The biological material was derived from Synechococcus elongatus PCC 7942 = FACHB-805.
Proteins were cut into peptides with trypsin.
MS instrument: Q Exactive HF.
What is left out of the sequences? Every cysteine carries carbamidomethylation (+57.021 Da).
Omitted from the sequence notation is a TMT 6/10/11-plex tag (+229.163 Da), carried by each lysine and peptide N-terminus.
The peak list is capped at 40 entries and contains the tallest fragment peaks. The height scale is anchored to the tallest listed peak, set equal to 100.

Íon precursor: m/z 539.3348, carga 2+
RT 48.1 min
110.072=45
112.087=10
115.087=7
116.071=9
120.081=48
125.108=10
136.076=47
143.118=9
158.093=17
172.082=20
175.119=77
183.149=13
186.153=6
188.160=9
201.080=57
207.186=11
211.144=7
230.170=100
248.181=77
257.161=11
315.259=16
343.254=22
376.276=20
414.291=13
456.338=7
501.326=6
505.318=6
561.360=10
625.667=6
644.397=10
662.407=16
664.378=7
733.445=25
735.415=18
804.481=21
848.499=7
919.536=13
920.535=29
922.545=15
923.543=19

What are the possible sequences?
1. LAFTAAVR [very high]

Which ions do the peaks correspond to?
[(112.087, "Imm-R-NH3"), (120.081, "Imm-F"), (158.093, "y1-NH3"), (175.119, "y1"), (230.170, "tag ion"), (257.161, "y2-NH3"), (315.259, "a1"), (343.254, "b1"), (414.291, "b2"), (561.360, "b3"), (644.397, "b4-H2O"), (662.407, "b4"), (664.378, "y6"), (733.445, "b5"), (735.415, "y7"), (804.481, "b6")]

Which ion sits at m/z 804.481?
The peak at m/z 804.481 is b6: the first 6 residues (LAFTAA), charge 1+.